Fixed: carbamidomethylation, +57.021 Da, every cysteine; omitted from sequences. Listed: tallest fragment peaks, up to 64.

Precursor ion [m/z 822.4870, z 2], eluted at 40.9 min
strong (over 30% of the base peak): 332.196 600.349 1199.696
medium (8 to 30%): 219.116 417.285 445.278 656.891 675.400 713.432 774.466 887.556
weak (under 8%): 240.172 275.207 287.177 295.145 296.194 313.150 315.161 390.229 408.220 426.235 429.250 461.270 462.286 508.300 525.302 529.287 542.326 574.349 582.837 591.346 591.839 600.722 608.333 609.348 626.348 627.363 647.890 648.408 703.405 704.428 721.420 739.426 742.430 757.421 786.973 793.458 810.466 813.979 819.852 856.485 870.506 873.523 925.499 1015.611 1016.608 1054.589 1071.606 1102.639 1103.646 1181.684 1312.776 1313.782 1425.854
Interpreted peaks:
275.207  y2+
390.229  y3+
461.270  y4+
574.349  y5+
675.400  y6+
774.466  y7+
887.556  y8+
1015.611  y9+
1102.639  y10+
1199.696  y11+
600.349  y11++
1312.776  y12+
656.891  y12++
1425.854  y13+
713.432  y13++
786.973  y14++
332.196  b3+
445.278  b4+
542.326  b5+
757.421  b7+
870.506  b8+
1181.684  y11-H2O+
591.346  y11-H2O++
591.839  y11-NH3++
647.890  y12-H2O++
704.428  y13-H2O++
417.285  a4+
813.979  prec-NH3++
313.150  internal PSQ
426.235  internal LPSQ
525.302  internal PSQLV
626.348  internal PSQLVT
1103.646  y10+ iso1
1313.782  y12+ iso1
Rank 1: AFLLPSQLVTIADKK
Conf.: 99%
Molecular formula: C77H130N18O21
Monoisotopic mass: 1642.9658 Da
Error: -3.9 ppm
Share of listed intensity explained: 85%
Bond coverage: 13 of 14
Order not fixed by the main ion series: none

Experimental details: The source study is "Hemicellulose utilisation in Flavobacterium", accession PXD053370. The biological material was derived from Flavobacterium sp. F52. The sample: strain: DSM2064 (UW101); material: whole cells; medium: minimal A medium with glucose. Digestion enzyme: trypsin. Which instrument? Orbitrap Fusion.